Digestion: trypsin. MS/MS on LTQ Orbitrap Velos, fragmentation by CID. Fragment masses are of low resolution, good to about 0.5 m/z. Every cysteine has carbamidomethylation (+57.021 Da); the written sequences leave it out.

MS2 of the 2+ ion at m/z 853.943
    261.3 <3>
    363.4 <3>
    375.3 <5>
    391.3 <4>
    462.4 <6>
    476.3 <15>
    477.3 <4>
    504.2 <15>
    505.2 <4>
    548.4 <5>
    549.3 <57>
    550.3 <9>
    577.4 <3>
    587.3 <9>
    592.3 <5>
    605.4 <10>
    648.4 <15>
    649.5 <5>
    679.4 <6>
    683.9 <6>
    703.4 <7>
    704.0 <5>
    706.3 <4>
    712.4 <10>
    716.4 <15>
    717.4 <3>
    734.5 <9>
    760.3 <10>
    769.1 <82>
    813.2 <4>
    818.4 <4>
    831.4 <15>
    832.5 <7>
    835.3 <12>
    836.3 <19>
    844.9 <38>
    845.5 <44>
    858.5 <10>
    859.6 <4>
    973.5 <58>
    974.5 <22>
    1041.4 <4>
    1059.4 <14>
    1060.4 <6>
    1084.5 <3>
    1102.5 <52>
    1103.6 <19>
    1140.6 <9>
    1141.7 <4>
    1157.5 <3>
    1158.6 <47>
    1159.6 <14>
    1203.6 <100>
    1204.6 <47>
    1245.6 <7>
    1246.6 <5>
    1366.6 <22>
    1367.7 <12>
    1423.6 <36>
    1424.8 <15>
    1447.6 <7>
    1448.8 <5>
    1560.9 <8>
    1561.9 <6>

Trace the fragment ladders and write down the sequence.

Charge 2+ and m/z 853.943 put the neutral mass of the precursor at 1705.871 Da.

The y-ion series, read from the C-terminus, with a start of 19.018 (water plus a proton):
y? 375.3: +356.3 = an open gap
y? 462.4: +87.1 = S
y? 549.3: +86.9 = S
y? 648.4: +99.1 = V
y? 858.5: +210.1 = possibly L/I + P
y? 973.5: +115.0 = D
y? 1102.5: +129.0 = E
y? 1203.6: +101.1 = T
y? 1366.6: +163.0 = Y
y? 1423.6: +57.0 = G
Difference between MH+ and the last y ion: 283.3 = possibly P + W

Starting from a proton (1.007), the b series reads from the N-terminus:
b? 504.2: +503.2 = an open gap
b? 605.4: +101.2 = T
b? 734.5: +129.1 = E
b? 1059.4: +324.9 = an open gap
b? 1158.6: +99.2 = V
b? 1245.6: +87.0 = S
b? 1447.6: +202.0 = possibly A + M, or D + S, or T + T
b? 1560.9: +113.3 = L/I
Subtracting water and the last b ion from MH+: 128.0 = K/Q

Given the precursor mass, the b ion at 1447.6 and the y ion at 375.3 break bonds that are 115.0 apart: D

These singly charged ions give only part of the sequence: <283.3>GYTED<210.1>VSSDL(K/Q). I and L are not distinguished.

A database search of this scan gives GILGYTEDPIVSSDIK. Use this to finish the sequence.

283.3: GIL, 283.190 by calculation
210.1: PI, 210.137 by calculation
Total: 1705.877 Da calculated, 1705.871 Da from the precursor.

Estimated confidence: confident
Identified fragments: 375.3 -> y_3 | 462.4 -> y_4 | 476.3 -> a_5 | 504.2 -> b_5 | 505.2 -> b_5 iso1 | 549.3 -> y_5 | 550.3 -> y_5 iso1 | 577.4 -> a_6 | 587.3 -> b_6-H2O | 605.4 -> b_6 | 648.4 -> y_6 | 649.5 -> y_6 iso1 | 683.9 -> y_12²⁺ | 703.4 -> y_13-H2O²⁺ | 706.3 -> a_7 | 712.4 -> y_13²⁺ | 716.4 -> b_7-H2O | 717.4 -> b_7-H2O iso1 | 734.5 -> b_7 | 769.1 -> y_14²⁺ | 831.4 -> b_8-H2O | 832.5 -> b_8-H2O iso1 | 844.9 -> precursor-H2O²⁺ | 858.5 -> y_8 | 859.6 -> y_8 iso1 | 973.5 -> y_9 | 974.5 -> y_9 iso1 | 1041.4 -> b_10-H2O | 1059.4 -> b_10 | 1060.4 -> b_10 iso1 | 1084.5 -> y_10-H2O | 1102.5 -> y_10 | 1103.6 -> y_10 iso1 | 1140.6 -> b_11-H2O | 1141.7 -> b_11-H2O iso1 | 1158.6 -> b_11 | 1159.6 -> b_11 iso1 | 1203.6 -> y_11 | 1204.6 -> y_11 iso1 | 1245.6 -> b_12 | 1246.6 -> b_12 iso1 | 1366.6 -> y_12 | 1367.7 -> y_12 iso1 | 1423.6 -> y_13 | 1424.8 -> y_13 iso1 | 1447.6 -> b_14 | 1448.8 -> b_14 iso1 | 1560.9 -> b_15 | 1561.9 -> b_15 iso1